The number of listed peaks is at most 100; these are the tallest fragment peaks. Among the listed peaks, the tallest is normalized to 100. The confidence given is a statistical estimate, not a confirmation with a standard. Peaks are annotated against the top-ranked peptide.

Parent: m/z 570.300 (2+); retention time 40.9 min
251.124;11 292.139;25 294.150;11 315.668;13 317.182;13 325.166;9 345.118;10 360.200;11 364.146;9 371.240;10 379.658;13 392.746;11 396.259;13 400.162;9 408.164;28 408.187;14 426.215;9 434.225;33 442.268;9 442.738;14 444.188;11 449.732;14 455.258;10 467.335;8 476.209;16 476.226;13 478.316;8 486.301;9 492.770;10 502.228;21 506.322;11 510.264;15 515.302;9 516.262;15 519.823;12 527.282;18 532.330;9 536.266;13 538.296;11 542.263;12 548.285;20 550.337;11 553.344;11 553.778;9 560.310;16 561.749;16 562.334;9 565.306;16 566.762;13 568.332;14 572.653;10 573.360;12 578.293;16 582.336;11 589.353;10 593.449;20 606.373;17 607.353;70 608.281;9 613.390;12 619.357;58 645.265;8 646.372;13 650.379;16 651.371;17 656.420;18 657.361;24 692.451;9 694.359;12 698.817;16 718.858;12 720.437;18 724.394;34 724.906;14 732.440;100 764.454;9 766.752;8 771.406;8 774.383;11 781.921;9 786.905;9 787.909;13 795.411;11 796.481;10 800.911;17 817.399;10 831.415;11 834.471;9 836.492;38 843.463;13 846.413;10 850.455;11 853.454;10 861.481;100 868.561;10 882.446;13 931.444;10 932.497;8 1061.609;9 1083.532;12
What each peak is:
| m/z | ion |
|---|---|
| 532.330 | y(4) |
| 619.357 | y(5) |
| 732.440 | y(6) |
| 861.481 | y(7) |
| 408.164 | b(3) |
| 608.281 | b(5) |
| 515.302 | y(4)-NH3 |
| 843.463 | y(7)-H2O |
| 251.124 | a(2) |
Assignment: MFELSLPFR (0.95)
Modified residues: none; Chemical formula: C54H82N12O13S; Source protein: Dedicator of cytokinesis protein 7 (Dock7, Q8R1A4); Taxon: Mus musculus; Peptide ends: one end was not made by the enzyme

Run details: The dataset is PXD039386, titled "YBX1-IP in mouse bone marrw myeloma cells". Organism of origin: Mus musculus. Sample conditions: material: bone marrow myeloma cells; treatment: immunoprecipitation with anti-YBX1 antibody; extract: YBX1 immunoprecipitate, in-gel trypsin digest. Protease for the digest: trypsin. Setup: Q Exactive HF, CID.